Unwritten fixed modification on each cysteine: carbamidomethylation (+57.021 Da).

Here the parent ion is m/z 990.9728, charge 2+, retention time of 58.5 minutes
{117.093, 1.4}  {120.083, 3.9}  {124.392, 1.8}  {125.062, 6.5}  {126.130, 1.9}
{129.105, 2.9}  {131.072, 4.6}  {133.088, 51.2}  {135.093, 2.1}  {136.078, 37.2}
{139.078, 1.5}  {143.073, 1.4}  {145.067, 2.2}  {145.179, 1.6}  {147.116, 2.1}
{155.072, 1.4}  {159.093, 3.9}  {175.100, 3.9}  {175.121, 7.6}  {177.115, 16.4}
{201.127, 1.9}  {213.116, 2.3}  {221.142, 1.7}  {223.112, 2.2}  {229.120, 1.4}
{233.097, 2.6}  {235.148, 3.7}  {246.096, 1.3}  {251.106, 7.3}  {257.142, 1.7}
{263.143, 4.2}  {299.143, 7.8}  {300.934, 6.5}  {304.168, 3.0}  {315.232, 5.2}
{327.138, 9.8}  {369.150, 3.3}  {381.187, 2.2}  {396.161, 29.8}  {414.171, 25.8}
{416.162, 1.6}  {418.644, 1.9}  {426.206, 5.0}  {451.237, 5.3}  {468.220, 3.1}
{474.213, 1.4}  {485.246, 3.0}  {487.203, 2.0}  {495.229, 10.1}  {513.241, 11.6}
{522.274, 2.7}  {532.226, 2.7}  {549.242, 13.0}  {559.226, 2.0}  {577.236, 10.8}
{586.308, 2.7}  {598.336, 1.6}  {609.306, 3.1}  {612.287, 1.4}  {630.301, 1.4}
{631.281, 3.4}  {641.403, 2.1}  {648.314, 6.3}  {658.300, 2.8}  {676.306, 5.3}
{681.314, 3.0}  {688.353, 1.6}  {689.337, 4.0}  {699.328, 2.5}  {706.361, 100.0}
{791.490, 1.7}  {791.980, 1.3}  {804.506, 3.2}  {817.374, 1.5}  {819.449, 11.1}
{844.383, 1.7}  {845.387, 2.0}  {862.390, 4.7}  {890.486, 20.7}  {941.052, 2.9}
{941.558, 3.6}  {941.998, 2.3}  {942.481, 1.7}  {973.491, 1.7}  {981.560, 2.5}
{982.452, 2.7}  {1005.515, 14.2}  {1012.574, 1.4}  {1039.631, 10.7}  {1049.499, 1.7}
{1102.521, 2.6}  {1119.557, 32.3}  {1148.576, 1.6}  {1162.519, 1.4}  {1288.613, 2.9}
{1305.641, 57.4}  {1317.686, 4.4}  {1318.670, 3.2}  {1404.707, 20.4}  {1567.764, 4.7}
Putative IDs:
1. YSYYVWNDAIPSAFER (confidence 99%)
Modified residues: none
Elemental formula: C94H125N21O27
Calculated monoisotopic mass: 1979.9054 Da
Backbone bonds with an ion: 14 of 15
Source protein: tRNA pseudouridine synthase A (truA, A0A4R9CI54)
Position in protein: 111-126
Species: Carnobacterium divergens
Neutral mass: 1979.931 Da
Matched peaks: 120.083 Imm-F; 136.078 Imm-Y; 159.093 Imm-W; 175.121 y1; 223.112 a2; 233.097 b2-H2O; 235.148 internal-YV-CO; 251.106 b2; 263.143 internal-YV; 299.143 internal-YY-CO; 304.168 y2; 327.138 internal-YY; 396.161 b3-H2O; 414.171 b3; 416.162 internal-WND; 426.206 internal-YYV; 451.237 y3; 487.203 internal-WNDA; 513.241 internal-SYYV; 522.274 y4; 549.242 a4; 559.226 b4-H2O; 577.236 b4; 609.306 y5; 612.287 internal-YYVW; 648.314 a5; 658.300 b5-H2O; 676.306 b5; 688.353 y6-H2O; 689.337 y6-NH3; 706.361 y6; 819.449 y7; 844.383 b6-H2O; 862.390 b6; 890.486 y8; 982.452 precursor-NH3 2+; 1005.515 y9; 1119.557 y10; 1288.613 y11-NH3; 1305.641 y11; 1404.707 y12; 1567.764 y13

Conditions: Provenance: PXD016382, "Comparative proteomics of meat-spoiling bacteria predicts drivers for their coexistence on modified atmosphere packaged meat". Proteins were digested with trypsin. How were the spectra acquired? On Q Exactive HF-X, using HCD.